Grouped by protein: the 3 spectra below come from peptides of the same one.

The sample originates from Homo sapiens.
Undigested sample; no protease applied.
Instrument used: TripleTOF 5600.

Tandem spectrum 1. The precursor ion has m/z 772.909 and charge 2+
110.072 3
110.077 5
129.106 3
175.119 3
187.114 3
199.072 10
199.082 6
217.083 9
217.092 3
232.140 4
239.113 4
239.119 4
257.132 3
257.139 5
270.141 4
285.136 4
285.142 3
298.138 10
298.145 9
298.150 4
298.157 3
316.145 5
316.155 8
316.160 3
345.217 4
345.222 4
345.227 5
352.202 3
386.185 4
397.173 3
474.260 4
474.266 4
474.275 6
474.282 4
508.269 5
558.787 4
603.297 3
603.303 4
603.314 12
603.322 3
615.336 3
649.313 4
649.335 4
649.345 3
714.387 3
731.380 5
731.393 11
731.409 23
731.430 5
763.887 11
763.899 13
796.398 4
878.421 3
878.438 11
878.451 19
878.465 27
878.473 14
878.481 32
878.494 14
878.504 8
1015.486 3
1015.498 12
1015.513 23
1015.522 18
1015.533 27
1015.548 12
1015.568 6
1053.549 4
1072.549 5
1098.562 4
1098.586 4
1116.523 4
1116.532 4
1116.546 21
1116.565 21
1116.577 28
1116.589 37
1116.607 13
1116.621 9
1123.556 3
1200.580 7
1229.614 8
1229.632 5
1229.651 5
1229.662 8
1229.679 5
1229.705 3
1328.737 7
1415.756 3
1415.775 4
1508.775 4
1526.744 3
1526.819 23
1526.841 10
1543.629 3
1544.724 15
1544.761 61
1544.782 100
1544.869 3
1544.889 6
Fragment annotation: 110.072: imm. H | 175.119: y1+ | 199.072: b2-H2O+ | 217.083: b2+ | 232.140: y2+ | 298.138: b3-H2O+ | 316.155: b3+ | 345.222: y3+ | 386.185: THF internal | 474.266: y4+ | 508.269: y8++ | 558.787: y9++ | 603.314: y5+ | 615.336: y10++ | 649.335: b6-H2O+ | 714.387: y6-NH3+ | 731.409: y6+ | 763.899: parent-H2O++ | 796.398: b7-H2O+ | 878.473: y7+ | 1015.533: y8+ | 1053.549: b9-H2O+ | 1098.562: y9-H2O+ | 1116.577: y9+ | 1200.580: b10+ | 1229.662: y10+ | 1328.737: y11+ | 1415.756: y12+
Proposed peptides:
1) ESVITHFKEEIGR, probability 0.99

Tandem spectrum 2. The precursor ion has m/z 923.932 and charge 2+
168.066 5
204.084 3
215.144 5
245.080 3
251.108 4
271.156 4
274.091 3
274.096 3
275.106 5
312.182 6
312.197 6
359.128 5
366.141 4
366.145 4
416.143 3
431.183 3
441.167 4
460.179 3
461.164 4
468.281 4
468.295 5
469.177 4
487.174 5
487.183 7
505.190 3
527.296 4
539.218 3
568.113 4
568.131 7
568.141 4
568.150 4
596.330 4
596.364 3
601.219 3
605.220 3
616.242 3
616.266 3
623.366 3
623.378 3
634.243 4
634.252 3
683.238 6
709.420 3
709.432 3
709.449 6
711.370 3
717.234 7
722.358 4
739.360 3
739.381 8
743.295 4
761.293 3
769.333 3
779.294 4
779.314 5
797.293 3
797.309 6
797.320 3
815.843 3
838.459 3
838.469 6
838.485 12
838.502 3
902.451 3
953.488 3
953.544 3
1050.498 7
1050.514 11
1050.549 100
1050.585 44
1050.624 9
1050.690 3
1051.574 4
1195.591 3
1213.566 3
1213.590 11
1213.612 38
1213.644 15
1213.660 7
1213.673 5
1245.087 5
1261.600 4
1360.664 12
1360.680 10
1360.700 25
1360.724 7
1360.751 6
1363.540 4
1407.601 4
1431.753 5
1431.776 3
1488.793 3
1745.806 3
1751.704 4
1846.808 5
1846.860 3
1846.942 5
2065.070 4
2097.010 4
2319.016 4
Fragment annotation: 312.197: y3+ | 416.143: b5+ | 468.295: y4+ | 469.177: b6-H2O+ | 487.174: b6+ | 505.190: YPDE internal | 616.242: b7-H2O+ | 634.243: b7+ | 709.432: y6+ | 779.294: b8-H2O+ | 797.309: b8+ | 838.485: y7+ | 953.488: y8+ | 1050.549: y9+ | 1195.591: y10-H2O+ | 1213.612: y10+ | 1360.680: y11+ | 1431.753: y12+ | 1846.860: parent+
Proposed peptides:
1) DGADGAFYPDEIQRPPV, probability 0.99

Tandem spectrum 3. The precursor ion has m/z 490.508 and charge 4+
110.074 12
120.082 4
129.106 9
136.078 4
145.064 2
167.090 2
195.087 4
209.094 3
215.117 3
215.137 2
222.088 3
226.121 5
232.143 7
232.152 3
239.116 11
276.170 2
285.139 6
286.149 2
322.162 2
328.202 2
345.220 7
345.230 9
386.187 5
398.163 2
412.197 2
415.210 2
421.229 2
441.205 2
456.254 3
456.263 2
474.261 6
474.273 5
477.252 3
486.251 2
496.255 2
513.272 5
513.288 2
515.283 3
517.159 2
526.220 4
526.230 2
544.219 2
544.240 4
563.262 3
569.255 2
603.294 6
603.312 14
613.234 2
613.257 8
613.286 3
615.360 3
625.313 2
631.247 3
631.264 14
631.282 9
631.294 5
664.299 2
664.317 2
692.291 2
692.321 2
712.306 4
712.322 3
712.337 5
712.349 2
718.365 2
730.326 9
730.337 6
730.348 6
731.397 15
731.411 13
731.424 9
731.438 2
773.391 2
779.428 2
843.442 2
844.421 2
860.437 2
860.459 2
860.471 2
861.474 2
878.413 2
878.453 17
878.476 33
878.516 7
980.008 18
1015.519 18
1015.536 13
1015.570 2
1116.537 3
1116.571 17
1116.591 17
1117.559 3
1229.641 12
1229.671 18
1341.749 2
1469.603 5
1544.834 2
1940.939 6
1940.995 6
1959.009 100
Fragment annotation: 110.074: imm. H | 120.082: imm. F | 215.117: y2-NH3+ | 232.143: y2+ | 328.202: y3-NH3+ | 345.220: y3+ | 386.187: THF internal | 398.163: b4-NH3+ | 456.254: y4-H2O+ | 474.273: y4+ | 486.251: parent-NH3++++ | 526.230: b5-H2O+ | 544.240: b5+ | 603.312: y5+ | 613.257: b6-H2O+ | 631.264: b6+ | 712.322: b7-H2O+ | 730.337: b7+ | 731.411: y6+ | 860.459: y7-H2O+ | 878.476: y7+ | 980.008: parent++ | 1015.536: y8+ | 1116.571: y9+ | 1229.671: y10+ | 1544.834: y13+ | 1959.009: parent+
Proposed peptides:
1) DGNKESVITHFKEEIGR, probability 0.99

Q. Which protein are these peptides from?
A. Tax1-binding protein 1 (TAX1BP1, Q86VP1).

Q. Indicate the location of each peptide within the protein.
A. DGNKESVITHFKEEIGR (308-324), ESVITHFKEEIGR (312-324), DGADGAFYPDEIQRPPV (646-662).

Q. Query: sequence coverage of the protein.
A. Covered residues: 34/789 (4%).